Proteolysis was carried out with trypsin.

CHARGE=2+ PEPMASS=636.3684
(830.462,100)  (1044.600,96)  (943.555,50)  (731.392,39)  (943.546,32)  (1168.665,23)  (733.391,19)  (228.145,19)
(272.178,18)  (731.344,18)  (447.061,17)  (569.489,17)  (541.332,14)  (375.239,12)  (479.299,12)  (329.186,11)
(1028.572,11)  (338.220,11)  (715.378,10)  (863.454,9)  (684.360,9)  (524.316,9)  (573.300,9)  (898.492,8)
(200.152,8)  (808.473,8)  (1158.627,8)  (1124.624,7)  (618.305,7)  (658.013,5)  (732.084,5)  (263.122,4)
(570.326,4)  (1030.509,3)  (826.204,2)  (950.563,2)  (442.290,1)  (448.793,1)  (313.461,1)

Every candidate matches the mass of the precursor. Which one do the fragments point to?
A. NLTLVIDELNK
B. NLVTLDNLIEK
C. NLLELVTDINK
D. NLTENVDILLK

Option A: NLTLVIDELNK. The counts of b and y ions that match are 8 for A, 3 for B, 2 for C and 3 for D.

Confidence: 0.99
Fragment assignments:
b3: 329.186
b5-NH3: 524.316
b5: 541.332
y10-H2O^2+: 570.326
y5: 618.305
y6: 731.392
y7: 830.462
b8: 898.492
y8: 943.546
y9: 1044.600